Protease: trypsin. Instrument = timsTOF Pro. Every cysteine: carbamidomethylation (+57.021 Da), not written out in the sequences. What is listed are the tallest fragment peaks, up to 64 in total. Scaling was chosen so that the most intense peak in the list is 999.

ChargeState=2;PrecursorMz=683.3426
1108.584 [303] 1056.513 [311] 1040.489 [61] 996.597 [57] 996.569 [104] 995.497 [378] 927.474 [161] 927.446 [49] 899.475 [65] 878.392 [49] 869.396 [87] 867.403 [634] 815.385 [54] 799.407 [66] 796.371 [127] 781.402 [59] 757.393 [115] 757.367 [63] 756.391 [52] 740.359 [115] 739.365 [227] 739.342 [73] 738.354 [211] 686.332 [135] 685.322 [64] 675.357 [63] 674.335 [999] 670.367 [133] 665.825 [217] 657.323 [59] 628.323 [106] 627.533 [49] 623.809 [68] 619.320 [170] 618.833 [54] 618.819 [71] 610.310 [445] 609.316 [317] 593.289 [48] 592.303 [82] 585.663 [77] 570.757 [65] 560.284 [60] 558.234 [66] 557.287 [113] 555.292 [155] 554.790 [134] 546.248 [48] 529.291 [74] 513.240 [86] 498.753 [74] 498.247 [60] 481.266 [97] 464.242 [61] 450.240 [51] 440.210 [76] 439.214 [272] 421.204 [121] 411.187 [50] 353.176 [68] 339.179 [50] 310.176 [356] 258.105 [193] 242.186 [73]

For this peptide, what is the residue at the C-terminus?
Lysine, symbol K.

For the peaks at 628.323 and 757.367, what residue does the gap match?
Between the peaks lies a gap of 129.044, matching glutamate (E), for which the residue mass is 129.043.

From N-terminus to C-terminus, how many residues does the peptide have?
A total of 11 residues.

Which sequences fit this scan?
  EQLKEEGIEYK, 99%

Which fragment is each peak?
310.176  y2 +YK
439.214  y3 +E
609.316  y5 +GI
738.354  y6 +E
867.403  y7 +E
995.497  y8 +K
498.247  y8²⁺
1108.584  y9 +L
554.790  y9²⁺
618.833  y10²⁺ +Q
258.105  b2 +EQ
628.323  b5 +LKE
757.367  b6 +E
927.474  b8 +GI
464.242  b8²⁺
1056.513  b9 +E
421.204  y3-H2O
592.303  y5-NH3
353.176  b3-H2O
481.266  b4-H2O
610.310  b5-H2O
739.365  b6-H2O
740.359  b6-NH3
796.371  b7-H2O
899.475  a8
674.335  p-H2O²⁺
242.186  internal LK
498.753  y8²⁺ 13C
555.292  y9²⁺ 13C